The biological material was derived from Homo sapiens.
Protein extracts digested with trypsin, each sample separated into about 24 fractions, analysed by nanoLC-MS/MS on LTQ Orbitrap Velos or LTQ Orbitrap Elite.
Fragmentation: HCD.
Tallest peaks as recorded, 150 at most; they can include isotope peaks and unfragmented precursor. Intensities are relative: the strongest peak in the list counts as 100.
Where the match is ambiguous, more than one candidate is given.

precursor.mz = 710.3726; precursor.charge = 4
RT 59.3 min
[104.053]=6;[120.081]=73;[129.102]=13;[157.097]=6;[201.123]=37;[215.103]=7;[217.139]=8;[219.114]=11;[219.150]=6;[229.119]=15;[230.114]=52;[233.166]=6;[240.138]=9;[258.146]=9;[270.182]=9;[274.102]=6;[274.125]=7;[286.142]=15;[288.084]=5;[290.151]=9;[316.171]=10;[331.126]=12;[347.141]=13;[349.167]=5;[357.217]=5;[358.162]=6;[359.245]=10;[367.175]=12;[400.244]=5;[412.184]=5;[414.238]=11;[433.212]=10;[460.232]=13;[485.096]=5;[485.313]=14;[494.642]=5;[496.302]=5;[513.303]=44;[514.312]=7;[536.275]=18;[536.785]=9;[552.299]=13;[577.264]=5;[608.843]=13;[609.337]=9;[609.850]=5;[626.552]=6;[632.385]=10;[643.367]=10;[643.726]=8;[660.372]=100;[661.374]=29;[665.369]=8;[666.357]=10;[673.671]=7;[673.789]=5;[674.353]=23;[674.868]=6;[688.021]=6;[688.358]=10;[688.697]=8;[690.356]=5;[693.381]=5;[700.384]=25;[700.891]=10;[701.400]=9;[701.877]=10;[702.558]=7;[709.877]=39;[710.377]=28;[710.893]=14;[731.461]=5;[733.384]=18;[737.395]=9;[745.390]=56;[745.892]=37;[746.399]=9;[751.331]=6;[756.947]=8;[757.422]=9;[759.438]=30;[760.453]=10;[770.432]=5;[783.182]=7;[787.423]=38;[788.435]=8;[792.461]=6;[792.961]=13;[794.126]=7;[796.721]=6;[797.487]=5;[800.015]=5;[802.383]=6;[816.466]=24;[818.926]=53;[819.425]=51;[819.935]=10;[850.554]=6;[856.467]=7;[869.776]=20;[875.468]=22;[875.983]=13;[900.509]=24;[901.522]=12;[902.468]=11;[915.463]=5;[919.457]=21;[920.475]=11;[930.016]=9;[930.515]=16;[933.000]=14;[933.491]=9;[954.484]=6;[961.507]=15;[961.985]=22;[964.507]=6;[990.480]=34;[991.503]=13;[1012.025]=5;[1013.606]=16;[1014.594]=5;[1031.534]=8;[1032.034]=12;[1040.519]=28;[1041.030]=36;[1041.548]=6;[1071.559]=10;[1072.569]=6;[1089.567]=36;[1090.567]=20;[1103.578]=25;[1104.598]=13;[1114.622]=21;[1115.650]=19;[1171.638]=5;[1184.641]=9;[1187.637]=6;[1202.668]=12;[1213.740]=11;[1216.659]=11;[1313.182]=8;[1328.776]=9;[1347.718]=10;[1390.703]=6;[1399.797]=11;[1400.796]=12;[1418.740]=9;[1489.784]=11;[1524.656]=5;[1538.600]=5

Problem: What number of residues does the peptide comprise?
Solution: 26 residues in total.

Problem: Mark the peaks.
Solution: 230.114: y2 +PN; 367.175: y3 +H; 733.384: y6 +THK; 919.457: y7 +W; 460.232: y7++; 990.480: y8 +A; 1103.578: y9 +L; 552.299: y9++; 1216.659: y10 +L; 608.843: y10++; 1347.718: y11 +M; 674.353: y11++; 1418.740: y12 +A; 1489.784: y13 +A; 745.390: y13++; 818.926: y14++ +F; 875.468: y15++ +L; 933.000: y16++ +D; 961.507: y17++ +G; 1012.025: y18++ +T; 1040.519: y19++ +G; 414.238: b4; 513.303: b5 +V; 660.372: b6 +F; 759.438: b7 +V; 816.466: b8 +G; 1089.567: b11 +TGD; 1202.668: b12 +L; 1031.534: y19-H2O++; 1032.034: y19-NH3++; 1071.559: b11-H2O; 536.275: b11-H2O++; 1184.641: b12-H2O; 666.357: b13-H2O++; 701.877: b14-H2O++; 737.395: b15-H2O++; 485.313: a5; 710.377: precursor++++; 129.102: VG-CO internal; 157.097: VG internal; 201.123: DL-CO internal; 215.103: VD internal; 219.114: FA internal; 229.119: DL internal; 258.146: VGT internal; 274.102: TGD internal; 274.125: AAM internal; 286.142: VDA internal; 290.151: FAA internal; 316.171: AML internal; 331.126: GTGD internal; 433.212: DAVF internal; 104.053: immonium M; 120.081: immonium F; 661.374: b6 13C; 745.892: y13++ 13C; 746.399: y13++ 13C2; 819.425: y14++ 13C; 1072.569: b11-H2O 13C; 1090.567: b11 13C

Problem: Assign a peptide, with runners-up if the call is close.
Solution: KVDAVFVGTGDLFAAMLLAWTHKHPN - confident